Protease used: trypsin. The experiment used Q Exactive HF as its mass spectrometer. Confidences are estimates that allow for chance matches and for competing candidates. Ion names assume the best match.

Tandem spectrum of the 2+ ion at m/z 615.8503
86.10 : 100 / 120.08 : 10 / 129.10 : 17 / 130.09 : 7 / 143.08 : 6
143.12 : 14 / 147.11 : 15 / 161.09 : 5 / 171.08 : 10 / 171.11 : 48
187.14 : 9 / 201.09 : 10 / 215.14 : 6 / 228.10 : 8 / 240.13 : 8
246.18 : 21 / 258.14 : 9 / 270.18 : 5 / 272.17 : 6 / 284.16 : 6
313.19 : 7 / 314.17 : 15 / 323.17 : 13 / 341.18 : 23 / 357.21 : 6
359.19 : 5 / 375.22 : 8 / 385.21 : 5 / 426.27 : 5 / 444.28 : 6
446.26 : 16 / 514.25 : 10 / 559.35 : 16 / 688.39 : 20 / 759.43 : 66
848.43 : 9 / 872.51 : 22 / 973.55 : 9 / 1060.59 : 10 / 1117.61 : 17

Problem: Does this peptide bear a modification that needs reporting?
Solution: The answer is no.

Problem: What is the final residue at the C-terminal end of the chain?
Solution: That is lysine (K).

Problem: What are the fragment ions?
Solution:
* 147.11 = y1 +K
* 246.18 = y2 +V
* 375.22 = y3 +E
* 446.26 = y4 +A
* 559.35 = y5 +I
* 688.39 = y6 +E
* 759.43 = y7 +A
* 872.51 = y8 +I
* 973.55 = y9 +T
* 1060.59 = y10 +S
* 1117.61 = y11 +G
* 171.11 = b2 +LG
* 258.14 = b3 +S
* 359.19 = b4 +T
* 129.10 = y1-H2O
* 130.09 = y1-NH3
* 357.21 = y3-H2O
* 240.13 = b3-H2O
* 341.18 = b4-H2O
* 143.12 = a2
* 187.14 = internal TI-CO
* 201.09 = internal AE
* 215.14 = internal TI
* 314.17 = internal IAE
* 385.21 = internal AEIA
* 86.10 = imm(L/I)

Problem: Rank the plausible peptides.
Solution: LGSTIAEIAEVK (prob. 99%)